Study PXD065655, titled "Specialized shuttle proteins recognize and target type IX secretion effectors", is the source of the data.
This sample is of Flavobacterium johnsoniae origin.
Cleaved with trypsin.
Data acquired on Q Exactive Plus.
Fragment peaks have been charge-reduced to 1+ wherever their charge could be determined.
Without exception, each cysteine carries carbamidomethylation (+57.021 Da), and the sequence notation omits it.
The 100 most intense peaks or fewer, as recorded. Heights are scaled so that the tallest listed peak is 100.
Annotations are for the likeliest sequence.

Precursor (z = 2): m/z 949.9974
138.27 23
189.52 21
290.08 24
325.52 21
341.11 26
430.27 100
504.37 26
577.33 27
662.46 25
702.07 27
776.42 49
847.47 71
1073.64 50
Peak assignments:
y4	430.27
y5	577.33
y7	776.42
y8	847.47
y10	1073.64
b3-NH3	341.11
Leading candidate: ENNPELEILAAQFPSVK (0.90)
PTMs: none; Formula: C85H135N21O28; Mass error: +0.9 ppm; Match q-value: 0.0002; Protein match: prolyl oligopeptidase (Fjoh_5032, A5F9U0); Protein's organism: Flavobacterium johnsoniae